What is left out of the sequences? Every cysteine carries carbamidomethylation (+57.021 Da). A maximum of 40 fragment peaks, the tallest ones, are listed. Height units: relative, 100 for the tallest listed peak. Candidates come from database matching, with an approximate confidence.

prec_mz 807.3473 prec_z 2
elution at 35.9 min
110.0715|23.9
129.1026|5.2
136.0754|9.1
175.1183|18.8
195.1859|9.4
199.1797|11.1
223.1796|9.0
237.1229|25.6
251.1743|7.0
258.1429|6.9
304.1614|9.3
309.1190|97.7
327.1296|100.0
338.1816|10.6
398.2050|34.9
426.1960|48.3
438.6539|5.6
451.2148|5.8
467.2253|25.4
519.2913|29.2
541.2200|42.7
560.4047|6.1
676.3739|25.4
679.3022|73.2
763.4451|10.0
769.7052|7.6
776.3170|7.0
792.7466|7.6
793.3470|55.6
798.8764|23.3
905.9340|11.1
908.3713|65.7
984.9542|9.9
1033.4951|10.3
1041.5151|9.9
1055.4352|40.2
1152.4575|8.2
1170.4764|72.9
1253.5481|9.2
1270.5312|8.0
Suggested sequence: QSQVDFDNPDYER isolated at M+1, strong
Matched intensity: 58%; From protein: Hypoxia-inducible factor 1-alpha inhibitor (HIF1AN, Q9NWT6); Protein's organism: Homo sapiens; Measured neutral mass: 1612.680 Da (M+1 peak); Stretches of unproven order: Q1-V4, P9-D10
Peak identities:
110.0715|23.9 [n/a]
129.1026|5.2 [n/a]
136.0754|9.1 [imm. Y]
175.1183|18.8 [y1]
195.1859|9.4 [n/a]
199.1797|11.1 [n/a]
223.1796|9.0 [n/a]
237.1229|25.6 [n/a]
251.1743|7.0 [n/a]
258.1429|6.9 [n/a]
304.1614|9.3 [y2]
309.1190|97.7 [n/a]
327.1296|100.0 [b3-NH3]
338.1816|10.6 [n/a]
398.2050|34.9 [n/a]
426.1960|48.3 [b4-NH3]
438.6539|5.6 [n/a]
451.2148|5.8 [n/a]
467.2253|25.4 [y3]
519.2913|29.2 [n/a]
541.2200|42.7 [b5-NH3]
560.4047|6.1 [n/a]
676.3739|25.4 [n/a]
679.3022|73.2 [y5]
763.4451|10.0 [n/a]
769.7052|7.6 [n/a]
776.3170|7.0 [y6-NH3]
792.7466|7.6 [n/a]
793.3470|55.6 [y6]
798.8764|23.3 [n/a]
905.9340|11.1 [n/a]
908.3713|65.7 [y7]
984.9542|9.9 [n/a]
1033.4951|10.3 [n/a]
1041.5151|9.9 [n/a]
1055.4352|40.2 [y8]
1152.4575|8.2 [y9-H2O]
1170.4764|72.9 [y9]
1253.5481|9.2 [n/a]
1270.5312|8.0 [n/a]

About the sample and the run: The sample analysed here came from Homo sapiens. Protease for the digest: trypsin. Precursor fragmentation: HCD.